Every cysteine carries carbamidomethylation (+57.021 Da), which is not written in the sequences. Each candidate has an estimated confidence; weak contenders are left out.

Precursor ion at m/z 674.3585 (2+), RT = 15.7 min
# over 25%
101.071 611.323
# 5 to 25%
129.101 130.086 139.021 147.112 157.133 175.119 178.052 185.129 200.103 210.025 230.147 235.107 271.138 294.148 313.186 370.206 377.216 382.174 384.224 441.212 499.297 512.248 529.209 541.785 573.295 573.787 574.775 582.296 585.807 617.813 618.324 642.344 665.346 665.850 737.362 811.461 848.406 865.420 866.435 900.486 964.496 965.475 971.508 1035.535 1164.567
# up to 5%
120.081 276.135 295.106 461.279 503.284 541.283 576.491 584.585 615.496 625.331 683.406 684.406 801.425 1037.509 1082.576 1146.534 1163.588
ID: IAQAVQEM(ox)WKK
Estimated confidence: 0.50
Alternative assignments: LAQAVQEM(ox)WKK - 0.50
Explained peaks under the best match: immonium Q (101.071) | y1-18 (129.101) | y1-17 (130.086) | y1 (147.112) | a2 (157.133) | b2 (185.129) | AQA internal (271.138) | b3 (313.186) | AQAV internal (370.206) | b4 (384.224) | y3 (461.279) | y9-18^2+ (573.295) | y9-17^2+ (573.787) | y9^2+ (582.296) | y10^2+ (617.813) | precursor-18^2+ (665.346) | precursor-17^2+ (665.850) | y5 (737.362) | y6-64 (801.425) | y6-17 (848.406) | y6 (865.420) | y7-64 (900.486) | y7 (964.496) | y8 (1035.535) | y9 (1163.588)

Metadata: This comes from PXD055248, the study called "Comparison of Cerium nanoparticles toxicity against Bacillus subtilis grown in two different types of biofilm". Material from Bacillus subtilis was analysed. The sample: strain: NCIB3610. Peptides were produced with trypsin as the protease. The experiment used Q Exactive as its mass spectrometer.